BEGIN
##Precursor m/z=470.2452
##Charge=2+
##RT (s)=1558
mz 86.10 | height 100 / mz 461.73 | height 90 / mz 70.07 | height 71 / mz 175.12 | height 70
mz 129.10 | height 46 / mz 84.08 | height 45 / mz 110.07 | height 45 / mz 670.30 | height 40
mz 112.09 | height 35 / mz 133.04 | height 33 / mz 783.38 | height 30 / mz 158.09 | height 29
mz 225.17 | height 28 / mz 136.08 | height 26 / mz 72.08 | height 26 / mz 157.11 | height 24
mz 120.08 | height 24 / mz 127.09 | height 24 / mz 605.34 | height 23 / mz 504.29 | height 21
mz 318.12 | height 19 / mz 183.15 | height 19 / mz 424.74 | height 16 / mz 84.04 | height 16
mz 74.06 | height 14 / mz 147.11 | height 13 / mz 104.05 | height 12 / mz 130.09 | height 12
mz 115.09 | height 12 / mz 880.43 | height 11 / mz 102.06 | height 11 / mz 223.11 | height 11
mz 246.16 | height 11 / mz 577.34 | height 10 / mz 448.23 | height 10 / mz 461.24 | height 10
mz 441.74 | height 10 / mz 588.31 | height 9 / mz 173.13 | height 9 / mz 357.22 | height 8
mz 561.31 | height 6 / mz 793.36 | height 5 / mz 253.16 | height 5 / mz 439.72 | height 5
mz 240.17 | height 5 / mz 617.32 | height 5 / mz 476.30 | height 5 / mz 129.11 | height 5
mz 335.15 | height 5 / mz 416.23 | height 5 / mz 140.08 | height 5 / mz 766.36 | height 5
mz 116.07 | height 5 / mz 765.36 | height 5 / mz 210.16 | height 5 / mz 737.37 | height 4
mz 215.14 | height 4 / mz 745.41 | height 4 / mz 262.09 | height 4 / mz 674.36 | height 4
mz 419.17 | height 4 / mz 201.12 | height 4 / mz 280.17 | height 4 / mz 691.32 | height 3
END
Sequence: RLSFTC(cam)R
Estimated probability: 0.99
Close rivals: none
PTMs: carbamidomethylation on C6
Mass error: +0.2 ppm
Intensity explained: 55%
Bonds covered: 6 of 6
Source protein: EGF-like domain-containing protein (DPMN_004896, A0A9D4MSG1)
Species: Dreissena polymorpha
Explained peaks: 175.12 (y1), 335.15 (y2), 670.30 (y5), 783.38 (y6), 357.22 (b3), 504.29 (b4), 605.34 (b5), 765.36 (b6), 157.11 (y1-H2O), 158.09 (y1-NH3), 318.12 (y2-NH3), 419.17 (y3-NH3), 766.36 (y6-NH3), 253.16 (b2-NH3), 588.31 (b5-NH3), 129.11 (a1), 476.30 (a4), 577.34 (a5), 737.37 (a6), 461.24 (parent-H2O^2), 461.73 (parent-NH3^2), 173.13 (int(LS-CO)), 201.12 (int(LS)), 262.09 (int(TC(cam))), 74.06 (imm(T)), 86.10 (imm(L/I)), 112.09 (imm(R-NH3)), 120.08 (imm(F)), 133.04 (imm(C(cam)))

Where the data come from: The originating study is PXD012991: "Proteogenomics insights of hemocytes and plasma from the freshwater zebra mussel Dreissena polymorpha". The sample is from Dreissena polymorpha. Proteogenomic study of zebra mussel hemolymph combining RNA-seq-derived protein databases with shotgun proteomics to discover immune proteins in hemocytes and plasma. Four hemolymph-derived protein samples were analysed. The proteins underwent trypsin digestion. Acquisition instrument: Q Exactive.